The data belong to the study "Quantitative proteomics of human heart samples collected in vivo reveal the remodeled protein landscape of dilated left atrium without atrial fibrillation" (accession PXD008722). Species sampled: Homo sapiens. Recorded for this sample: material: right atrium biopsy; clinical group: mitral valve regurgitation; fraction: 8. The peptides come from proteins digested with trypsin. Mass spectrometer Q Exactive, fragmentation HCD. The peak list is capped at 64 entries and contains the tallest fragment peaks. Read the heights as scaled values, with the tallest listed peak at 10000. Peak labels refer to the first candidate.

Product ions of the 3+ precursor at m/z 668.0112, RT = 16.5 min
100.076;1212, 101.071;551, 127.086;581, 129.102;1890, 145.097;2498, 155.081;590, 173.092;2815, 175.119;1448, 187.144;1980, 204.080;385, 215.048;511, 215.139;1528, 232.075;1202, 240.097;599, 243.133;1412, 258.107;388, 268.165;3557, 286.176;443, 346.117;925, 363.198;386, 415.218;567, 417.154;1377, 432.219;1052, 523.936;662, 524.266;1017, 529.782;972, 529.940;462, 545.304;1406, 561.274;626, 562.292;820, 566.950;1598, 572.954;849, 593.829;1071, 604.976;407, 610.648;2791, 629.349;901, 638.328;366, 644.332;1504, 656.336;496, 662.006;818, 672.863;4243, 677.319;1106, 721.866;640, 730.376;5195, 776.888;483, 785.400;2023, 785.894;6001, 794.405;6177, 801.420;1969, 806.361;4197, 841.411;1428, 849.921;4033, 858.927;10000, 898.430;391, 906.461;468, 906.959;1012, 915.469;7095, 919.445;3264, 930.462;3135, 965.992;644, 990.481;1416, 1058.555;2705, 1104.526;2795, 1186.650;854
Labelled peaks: 175.119 (y1); 432.219 (y3); 545.304 (y4); 801.420 (y6); 930.462 (y7); 1058.555 (y8); 529.782 (y8²⁺); 1186.650 (y9); 593.829 (y9²⁺); 629.349 (y10²⁺); 672.863 (y11²⁺); 730.376 (y12²⁺); 794.405 (y13²⁺); 858.927 (y14²⁺); 572.954 (y14³⁺); 915.469 (y15²⁺); 610.648 (y15³⁺); 965.992 (y16²⁺); 644.332 (y16³⁺); 173.092 (b2); 286.176 (b3); 415.218 (b4); 656.336 (y5-NH3); 721.866 (y12-NH3²⁺); 785.400 (y13-H2O²⁺); 906.461 (y15-H2O²⁺); 906.959 (y15-NH3²⁺); 155.081 (b2-H2O); 268.165 (b3-H2O); 145.097 (a2); 662.006 (prec-H2O³⁺); 187.144 (int. TL-CO); 215.139 (int. TL); 240.097 (int. EQ-H2O); 243.133 (int. LE); 258.107 (int. EQ); 101.071 (Q immonium)
ID: ATLEQDSAKKEQQLQER (very strong, 99%)
Modifications: none; Precursor error: -0.5 ppm; Bonds covered: 14 of 16; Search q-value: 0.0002; Source protein: Early endosome antigen 1 (EEA1, Q15075); Precursor neutral mass: 2001.012 Da; Stretches of unproven order: Q15-E16
Likely also present: AC[+57.0215]NAIEDAQSTR [z=2] - 232.075 (b2); 346.117 (b3); 363.198 (y3); 417.154 (b4); 562.292 (y5); 677.319 (y6); 806.361 (y7); 919.445 (y8); 990.481 (y9); 1104.526 (y10)